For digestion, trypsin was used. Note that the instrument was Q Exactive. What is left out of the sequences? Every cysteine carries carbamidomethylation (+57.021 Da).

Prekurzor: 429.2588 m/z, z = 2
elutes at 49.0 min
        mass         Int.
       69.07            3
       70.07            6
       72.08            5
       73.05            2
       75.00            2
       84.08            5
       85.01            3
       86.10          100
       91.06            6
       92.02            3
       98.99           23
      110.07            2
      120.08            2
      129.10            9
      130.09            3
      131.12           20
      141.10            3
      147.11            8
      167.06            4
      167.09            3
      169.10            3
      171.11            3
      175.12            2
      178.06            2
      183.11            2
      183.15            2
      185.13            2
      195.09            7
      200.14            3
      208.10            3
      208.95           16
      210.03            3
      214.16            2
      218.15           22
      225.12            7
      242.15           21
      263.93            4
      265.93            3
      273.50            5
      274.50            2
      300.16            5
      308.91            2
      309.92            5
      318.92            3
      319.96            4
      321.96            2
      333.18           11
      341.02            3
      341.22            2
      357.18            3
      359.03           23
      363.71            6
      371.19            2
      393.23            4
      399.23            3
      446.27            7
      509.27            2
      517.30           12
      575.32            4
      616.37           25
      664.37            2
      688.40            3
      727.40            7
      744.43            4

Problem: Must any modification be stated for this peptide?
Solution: Negative.

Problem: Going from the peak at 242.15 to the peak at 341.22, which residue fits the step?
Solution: Taking the difference yields 99.07, in agreement with valine (V), residue mass 99.07.

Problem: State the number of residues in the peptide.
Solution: 8 residues in total.

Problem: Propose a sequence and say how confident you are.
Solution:
1. IQVAIDAK (prob. 99%)

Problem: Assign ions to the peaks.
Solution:
147.11 → y1
218.15 → y2
333.18 → y3
446.27 → y4
517.30 → y5
616.37 → y6
744.43 → y7
242.15 → b2
341.22 → b3
129.10 → y1-H2O
130.09 → y1-NH3
200.14 → y2-H2O
727.40 → y7-NH3
363.71 → y7-H2O++
225.12 → b2-NH3
214.16 → a2
171.11 → VA internal
185.13 → AI internal
300.16 → AID internal
399.23 → VAID internal
72.08 → Imm-V
84.08 → Imm-K-NH3
86.10 → Imm-L/I

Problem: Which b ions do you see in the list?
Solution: b2 and b3.